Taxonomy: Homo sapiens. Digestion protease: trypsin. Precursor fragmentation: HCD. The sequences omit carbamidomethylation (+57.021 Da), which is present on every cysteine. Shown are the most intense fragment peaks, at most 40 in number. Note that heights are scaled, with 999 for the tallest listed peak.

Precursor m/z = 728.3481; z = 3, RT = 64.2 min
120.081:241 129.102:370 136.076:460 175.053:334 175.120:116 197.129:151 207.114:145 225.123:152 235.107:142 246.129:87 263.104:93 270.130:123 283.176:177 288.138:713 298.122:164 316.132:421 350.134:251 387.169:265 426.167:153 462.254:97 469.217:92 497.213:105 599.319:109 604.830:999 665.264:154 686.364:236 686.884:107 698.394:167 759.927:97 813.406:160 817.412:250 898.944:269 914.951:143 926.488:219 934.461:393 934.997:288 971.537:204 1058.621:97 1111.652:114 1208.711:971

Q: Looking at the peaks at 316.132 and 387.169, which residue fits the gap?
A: Spacing 71.037 -> alanine (A), residue mass 71.037.

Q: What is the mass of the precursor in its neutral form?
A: Evaluating 3 × (m/z − 1.00728) gives 2182.022 Da.

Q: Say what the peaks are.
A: 175.120 is y1 | 462.254 is y3 | 813.406 is y6 | 926.488 is y7 | 604.830 is y10++ | 686.364 is y11++ | 817.412 is y13++ | 898.944 is y14++ | 934.461 is y15++ | 316.132 is b2 | 387.169 is b3 | 665.264 is b5 | 298.122 is b2-H2O | 175.053 is a1 | 288.138 is a2 | 207.114 is internal AY-CO | 235.107 is internal AY | 263.104 is internal DF | 283.176 is internal PGK | 350.134 is internal AYD | 426.167 is internal YDF | 120.081 is immonium F | 136.076 is immonium Y

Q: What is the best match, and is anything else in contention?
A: [Acetyl]-CLAYDFYPGKIDVHWTR 0.99

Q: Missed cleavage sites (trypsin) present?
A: The number of missed sites is 1: after K10.

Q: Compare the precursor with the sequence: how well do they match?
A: Since the calculated m/z is 728.3508, the error works out to -3.7 ppm.

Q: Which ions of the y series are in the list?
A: y1, y3, y6, y7, y10, y11, y13, y14 and y15.